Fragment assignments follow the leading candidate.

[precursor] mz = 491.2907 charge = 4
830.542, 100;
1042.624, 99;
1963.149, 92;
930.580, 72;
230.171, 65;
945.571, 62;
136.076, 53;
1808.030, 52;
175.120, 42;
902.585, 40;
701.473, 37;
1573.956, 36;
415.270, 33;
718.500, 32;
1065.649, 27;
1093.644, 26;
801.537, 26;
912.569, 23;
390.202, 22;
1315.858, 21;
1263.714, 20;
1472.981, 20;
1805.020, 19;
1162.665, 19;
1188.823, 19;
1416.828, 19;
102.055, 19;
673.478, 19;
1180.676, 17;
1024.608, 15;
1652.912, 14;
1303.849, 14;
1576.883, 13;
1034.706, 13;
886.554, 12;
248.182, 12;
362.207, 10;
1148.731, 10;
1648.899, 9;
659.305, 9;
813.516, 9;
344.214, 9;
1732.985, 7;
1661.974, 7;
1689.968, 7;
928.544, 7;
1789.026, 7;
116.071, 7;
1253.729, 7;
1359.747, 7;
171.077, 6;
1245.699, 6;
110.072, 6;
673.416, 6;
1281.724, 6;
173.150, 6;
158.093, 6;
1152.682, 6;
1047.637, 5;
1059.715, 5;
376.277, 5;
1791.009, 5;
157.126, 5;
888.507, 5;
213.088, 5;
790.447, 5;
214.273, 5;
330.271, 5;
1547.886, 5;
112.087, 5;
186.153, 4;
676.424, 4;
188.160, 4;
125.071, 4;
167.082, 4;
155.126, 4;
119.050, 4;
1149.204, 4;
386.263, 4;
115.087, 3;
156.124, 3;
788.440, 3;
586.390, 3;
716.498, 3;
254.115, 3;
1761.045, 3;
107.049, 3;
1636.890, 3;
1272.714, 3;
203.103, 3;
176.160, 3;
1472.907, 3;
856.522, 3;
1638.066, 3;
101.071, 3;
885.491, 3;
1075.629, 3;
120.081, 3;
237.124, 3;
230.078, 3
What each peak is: 175.12 (y1), 1188.82 (y6), 1303.85 (y7), 390.20 (b1), 659.31 (b4), 788.44 (b8++), 158.09 (y1-NH3), 362.21 (a1), 112.09 (R-NH3 immonium), 230.17 (tag ion)
Putative peptide: [TMT6plex]-C[Carbamidomethyl]PGDDK[TMT6plex]SK[TMT6plex]IVR
Confidence: very likely
Next best: none close
Modified residues: a TMT 6/10/11-plex tag on the N-terminus, carbamidomethylation on C1, a TMT 6/10/11-plex tag on K6 and a TMT 6/10/11-plex tag on K8; Chemical formula: C76[13C]12H151N20[15N]3O24S; Backbone bonds with an ion: 5 of 10; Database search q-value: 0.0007; Protein match: SR-related and CTD-associated factor 8 (SCAF8, Q9UPN6); Position in protein: 102-112; Protein's organism: Homo sapiens; Measured neutral mass: 1961.134 Da; Order taken from the database: P2-D4, K6-K8, I9-V10

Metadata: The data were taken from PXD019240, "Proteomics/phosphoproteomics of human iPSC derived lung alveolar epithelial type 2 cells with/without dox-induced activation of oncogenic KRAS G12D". In terms of species, the sample is from Homo sapiens. Sample details: strain: iPSC line with NKX2-1 GFP and SFTPC tdTomato reporters; material: iPSC-derived alveolar epithelial type 2 cells; genotype: doxycycline-inducible KRAS G12D in AAVS1; extract: whole proteome; tmt mix: doxycycline vs vehicle. Proteolysis was carried out with trypsin. MS/MS acquired on Q Exactive HF-X. Processing: isotope clusters collapsed and converted to charge 1; other peaks left as measured.